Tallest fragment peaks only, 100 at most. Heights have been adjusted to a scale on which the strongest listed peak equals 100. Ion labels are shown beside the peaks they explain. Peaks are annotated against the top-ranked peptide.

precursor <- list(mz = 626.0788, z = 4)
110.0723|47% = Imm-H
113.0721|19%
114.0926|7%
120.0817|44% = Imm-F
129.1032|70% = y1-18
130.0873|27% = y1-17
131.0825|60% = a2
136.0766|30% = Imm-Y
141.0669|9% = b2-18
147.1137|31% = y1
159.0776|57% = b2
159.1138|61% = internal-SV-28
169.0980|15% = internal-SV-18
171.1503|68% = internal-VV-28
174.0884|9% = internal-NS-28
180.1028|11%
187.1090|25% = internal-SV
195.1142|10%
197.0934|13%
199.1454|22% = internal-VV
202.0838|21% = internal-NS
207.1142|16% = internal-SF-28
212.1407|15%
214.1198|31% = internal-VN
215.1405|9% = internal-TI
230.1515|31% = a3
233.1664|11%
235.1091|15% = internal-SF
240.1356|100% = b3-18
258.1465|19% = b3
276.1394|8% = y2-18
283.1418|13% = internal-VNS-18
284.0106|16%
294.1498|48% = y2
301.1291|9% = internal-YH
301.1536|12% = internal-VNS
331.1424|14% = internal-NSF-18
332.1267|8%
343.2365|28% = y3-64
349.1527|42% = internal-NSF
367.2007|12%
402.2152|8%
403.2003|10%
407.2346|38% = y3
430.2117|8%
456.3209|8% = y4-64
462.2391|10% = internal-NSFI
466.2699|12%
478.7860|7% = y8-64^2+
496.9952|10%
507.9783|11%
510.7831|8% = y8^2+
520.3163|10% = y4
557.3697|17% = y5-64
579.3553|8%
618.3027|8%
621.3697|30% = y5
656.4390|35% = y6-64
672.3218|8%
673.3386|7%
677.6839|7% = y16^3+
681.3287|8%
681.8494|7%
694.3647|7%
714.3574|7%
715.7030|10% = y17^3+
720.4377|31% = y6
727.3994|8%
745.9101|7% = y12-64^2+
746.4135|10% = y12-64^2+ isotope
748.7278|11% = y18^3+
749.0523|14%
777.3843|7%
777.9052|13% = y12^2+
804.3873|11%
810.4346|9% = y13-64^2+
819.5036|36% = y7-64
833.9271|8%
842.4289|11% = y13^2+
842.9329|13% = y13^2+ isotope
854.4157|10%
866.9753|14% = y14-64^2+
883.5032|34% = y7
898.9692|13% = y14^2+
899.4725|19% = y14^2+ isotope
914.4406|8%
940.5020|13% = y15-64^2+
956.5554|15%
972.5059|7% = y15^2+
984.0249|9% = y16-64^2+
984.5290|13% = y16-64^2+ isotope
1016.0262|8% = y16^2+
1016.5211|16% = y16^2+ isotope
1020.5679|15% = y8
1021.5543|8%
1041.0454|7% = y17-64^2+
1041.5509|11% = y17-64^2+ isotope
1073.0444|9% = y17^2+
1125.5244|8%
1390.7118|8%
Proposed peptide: ASVVNSFIEKENYHYVTILM[+15.9949]K
Estimated confidence: 0.99
Modified residues: oxidation on M20; Molecular formula: C114H177N27O34S; Calculated monoisotopic mass: 2500.2672 Da; Bond coverage: 16 of 20; Organism: Homo sapiens; Order not fixed by the main ion series: A1-S2, K10-Y13

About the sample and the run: Biological source: Homo sapiens. Fragmented using HCD.